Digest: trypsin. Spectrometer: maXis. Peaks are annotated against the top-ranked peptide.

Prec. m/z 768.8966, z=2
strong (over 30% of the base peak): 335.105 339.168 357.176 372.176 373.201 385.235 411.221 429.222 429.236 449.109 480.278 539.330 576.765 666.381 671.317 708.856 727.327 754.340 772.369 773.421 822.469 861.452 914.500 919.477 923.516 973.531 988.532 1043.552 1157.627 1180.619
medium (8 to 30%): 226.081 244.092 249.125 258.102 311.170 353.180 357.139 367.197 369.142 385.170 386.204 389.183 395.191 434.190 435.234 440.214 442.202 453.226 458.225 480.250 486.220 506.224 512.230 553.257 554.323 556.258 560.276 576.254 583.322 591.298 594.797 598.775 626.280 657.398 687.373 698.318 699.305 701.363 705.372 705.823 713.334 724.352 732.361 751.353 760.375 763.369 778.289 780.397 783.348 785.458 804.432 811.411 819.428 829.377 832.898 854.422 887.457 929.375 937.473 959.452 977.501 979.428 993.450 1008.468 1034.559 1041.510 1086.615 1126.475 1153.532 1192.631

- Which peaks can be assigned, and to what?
  367.197 y3, 480.278 y4, 666.381 y6, 822.469 y8, 923.516 y9, 1180.619 y11, 244.092 b2, 357.176 b3, 486.220 b4, 1034.559 y10-NH3, 226.081 b2-H2O, 339.168 b3-H2O, 754.340 b7-H2O, 458.225 a4, 386.204 int(QTGV)

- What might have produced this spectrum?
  {"ENLEQTGVSVLGYK": "99%"}

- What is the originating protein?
  Protein CTR9 homolog (VIP6, B5X0I6), residues 489 to 502 (other genes whose proteins hold it: 3).